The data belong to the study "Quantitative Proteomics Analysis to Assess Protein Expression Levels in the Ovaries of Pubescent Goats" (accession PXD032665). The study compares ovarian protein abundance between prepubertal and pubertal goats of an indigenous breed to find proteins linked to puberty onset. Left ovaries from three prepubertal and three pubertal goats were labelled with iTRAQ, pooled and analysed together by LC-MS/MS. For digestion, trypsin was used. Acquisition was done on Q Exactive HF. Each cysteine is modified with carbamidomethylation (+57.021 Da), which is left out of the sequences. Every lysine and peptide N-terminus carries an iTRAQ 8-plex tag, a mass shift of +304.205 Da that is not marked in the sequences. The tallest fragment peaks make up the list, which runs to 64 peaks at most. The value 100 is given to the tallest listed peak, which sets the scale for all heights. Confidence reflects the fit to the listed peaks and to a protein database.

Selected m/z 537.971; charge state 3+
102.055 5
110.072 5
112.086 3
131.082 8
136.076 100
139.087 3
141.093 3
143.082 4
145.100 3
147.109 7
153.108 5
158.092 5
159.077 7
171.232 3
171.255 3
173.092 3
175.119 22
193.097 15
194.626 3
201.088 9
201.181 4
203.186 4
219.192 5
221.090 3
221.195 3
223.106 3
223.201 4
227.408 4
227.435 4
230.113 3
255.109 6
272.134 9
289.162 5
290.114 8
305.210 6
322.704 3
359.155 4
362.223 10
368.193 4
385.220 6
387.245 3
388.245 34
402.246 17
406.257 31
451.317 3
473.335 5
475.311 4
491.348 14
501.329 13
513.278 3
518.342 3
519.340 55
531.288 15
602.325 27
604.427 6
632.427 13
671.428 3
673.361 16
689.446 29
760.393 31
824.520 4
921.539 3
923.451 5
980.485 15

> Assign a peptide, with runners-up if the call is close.
TLIGYSAAELNR 99%

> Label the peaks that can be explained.
175.119 -> y1, 289.162 -> y2, 402.246 -> y3, 531.288 -> y4, 602.325 -> y5, 673.361 -> y6, 760.393 -> y7, 923.451 -> y8, 980.485 -> y9, 406.257 -> b1, 519.340 -> b2, 632.427 -> b3, 689.446 -> b4, 158.092 -> y1-NH3, 272.134 -> y2-NH3, 385.220 -> y3-NH3, 513.278 -> y4-H2O, 501.329 -> b2-H2O, 671.428 -> b4-H2O, 921.539 -> b6-H2O, 491.348 -> a2, 604.427 -> a3, 131.082 -> internal SA-CO, 143.082 -> internal AA, 159.077 -> internal SA, 173.092 -> internal AE-CO, 193.097 -> internal GY-CO, 201.088 -> internal AE, 221.090 -> internal GY, 230.113 -> internal SAA, 359.155 -> internal SAAE, 102.055 -> immonium E, 112.086 -> immonium R-NH3, 136.076 -> immonium Y, 305.210 -> intact tag

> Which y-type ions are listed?
y1, y2, y3, y4, y5, y6, y7, y8 and y9.

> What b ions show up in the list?
b1, b2, b3 and b4.